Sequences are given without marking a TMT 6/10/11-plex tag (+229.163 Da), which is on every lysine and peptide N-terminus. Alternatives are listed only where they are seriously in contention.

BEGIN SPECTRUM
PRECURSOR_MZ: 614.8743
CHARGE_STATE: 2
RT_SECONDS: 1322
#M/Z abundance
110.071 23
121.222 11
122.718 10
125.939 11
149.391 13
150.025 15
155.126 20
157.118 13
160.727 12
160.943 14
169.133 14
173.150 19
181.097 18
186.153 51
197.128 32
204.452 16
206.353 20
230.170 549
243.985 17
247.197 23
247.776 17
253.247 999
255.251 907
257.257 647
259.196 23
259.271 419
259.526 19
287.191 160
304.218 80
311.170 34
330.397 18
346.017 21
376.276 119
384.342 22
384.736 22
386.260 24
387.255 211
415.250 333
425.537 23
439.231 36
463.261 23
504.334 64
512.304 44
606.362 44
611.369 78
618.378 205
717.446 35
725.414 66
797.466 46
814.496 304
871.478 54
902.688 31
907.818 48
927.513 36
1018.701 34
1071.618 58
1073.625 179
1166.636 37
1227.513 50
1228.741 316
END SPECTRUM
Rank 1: GQPVNQK
ID confidence: 99%
Modifications: only the fixed ones | Formula: C48[13C]8H95N13[15N]2O15 | Monoisotopic mass: 1227.7341 Da | Precursor mass error: -0.1 ppm | Cleavages seen: 6 of 6 | Neutral mass: 1227.734 Da | Residues whose order the peaks leave open: none
Peak annotations: 230.170 (whole tag) | 415.250 (b2) | 1228.741 (prec) | 814.496 (y5) | 387.255 (a2) | 618.378 (y3) | 287.191 (b1) | 376.276 (y1) | 611.369 (b4) | 725.414 (b5) | 504.334 (y2) | 797.466 (y5-NH3) | 512.304 (b3) | 606.362 (prec-NH3++) | 439.231 (int QPVN) | 717.446 (y4) | 311.170 (int PVN) | 259.196 (a1)

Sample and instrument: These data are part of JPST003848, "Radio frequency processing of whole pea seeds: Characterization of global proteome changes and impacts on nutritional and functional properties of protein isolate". The sample comes from Lathyrus oleraceus subsp. oleraceus. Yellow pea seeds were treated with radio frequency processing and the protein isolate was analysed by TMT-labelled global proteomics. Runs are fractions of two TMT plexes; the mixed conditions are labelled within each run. Recorded for this sample: material: seed protein isolate. Proteolysis: trypsin. Acquisition was done on Q Exactive.